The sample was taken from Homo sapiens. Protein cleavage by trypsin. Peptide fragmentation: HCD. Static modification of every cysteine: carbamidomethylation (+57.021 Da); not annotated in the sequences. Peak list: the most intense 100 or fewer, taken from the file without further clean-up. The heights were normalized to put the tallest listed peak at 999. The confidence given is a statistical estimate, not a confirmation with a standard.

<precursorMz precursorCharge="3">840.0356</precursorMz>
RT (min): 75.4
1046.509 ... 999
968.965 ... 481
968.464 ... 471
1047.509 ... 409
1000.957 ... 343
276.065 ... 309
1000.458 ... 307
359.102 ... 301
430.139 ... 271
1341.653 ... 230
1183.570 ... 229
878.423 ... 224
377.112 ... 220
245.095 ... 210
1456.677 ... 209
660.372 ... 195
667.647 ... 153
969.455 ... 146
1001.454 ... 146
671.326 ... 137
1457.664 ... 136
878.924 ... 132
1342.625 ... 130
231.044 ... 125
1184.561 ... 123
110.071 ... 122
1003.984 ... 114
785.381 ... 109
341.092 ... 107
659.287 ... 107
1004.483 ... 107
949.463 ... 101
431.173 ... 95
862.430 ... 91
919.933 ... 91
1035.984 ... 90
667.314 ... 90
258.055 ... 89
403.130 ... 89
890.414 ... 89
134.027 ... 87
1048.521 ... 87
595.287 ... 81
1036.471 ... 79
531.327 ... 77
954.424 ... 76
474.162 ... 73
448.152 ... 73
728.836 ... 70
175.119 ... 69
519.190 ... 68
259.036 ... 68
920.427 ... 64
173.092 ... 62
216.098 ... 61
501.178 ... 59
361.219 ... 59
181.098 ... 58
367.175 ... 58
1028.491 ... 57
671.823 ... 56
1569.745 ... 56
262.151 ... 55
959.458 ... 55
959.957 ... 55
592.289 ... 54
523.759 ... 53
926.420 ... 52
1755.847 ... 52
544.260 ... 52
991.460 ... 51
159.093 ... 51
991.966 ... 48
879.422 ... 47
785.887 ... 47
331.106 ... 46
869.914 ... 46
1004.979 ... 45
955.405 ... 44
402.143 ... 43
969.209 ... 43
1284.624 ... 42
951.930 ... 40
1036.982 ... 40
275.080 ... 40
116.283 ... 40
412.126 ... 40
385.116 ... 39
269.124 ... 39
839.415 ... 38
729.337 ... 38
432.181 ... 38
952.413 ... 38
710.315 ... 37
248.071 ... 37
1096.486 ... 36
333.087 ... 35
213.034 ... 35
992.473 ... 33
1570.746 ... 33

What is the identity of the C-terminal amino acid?
R, arginine.

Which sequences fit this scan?
#1 CN(+0.98)TAAPM(+15.99)WLN(+0.98)GTHPSSDEGIVSR	probable, 95%

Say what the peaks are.
110.071  Imm-H
159.093  Imm-W
173.092  int TA
175.119  y1
245.095  int PM(+15.99)
248.071  a2
258.055  b2-H2O
259.036  b2-NH3
262.151  y2
276.065  b2
359.102  b3-H2O
361.219  y3
377.112  b3
430.139  b4-H2O
431.173  int PM(+15.99)W
432.181  int PM(+15.99)W isotope
448.152  b4
501.178  b5-H2O
519.190  b5
523.759  y10++
531.327  y5
544.260  int PM(+15.99)WL
592.289  y11++
659.287  int PM(+15.99)WLN(+0.98)
660.372  y6
671.326  y13++
671.823  y13++ isotope
728.836  y14++
729.337  y14++ isotope
785.381  y15++
785.887  y15++ isotope
862.430  y8
869.914  y16-NH3++
878.423  y16++
878.924  y16++ isotope
879.422  y16++ 2nd isotope
919.933  y17-CH4SO++
949.463  y9
951.930  y17++
968.464  y18-CH4SO++
968.965  y18-CH4SO++ isotope
991.460  y18-H2O++
991.966  y18-H2O++ isotope
992.473  y18-H2O++ 2nd isotope
1000.458  y18++
1000.957  y18++ isotope
1001.454  y18++ 2nd isotope
1003.984  y19-CH4SO++
1004.483  y19-CH4SO++ isotope
1004.979  y19-CH4SO++ 2nd isotope
1028.491  y10-H2O
1035.984  y19++
1046.509  y10
1047.509  y10 isotope
1048.521  y10 2nd isotope
1183.570  y11
1284.624  y12
1341.653  y13
1456.677  y14
1569.745  y15
1570.746  y15 isotope
1755.847  y16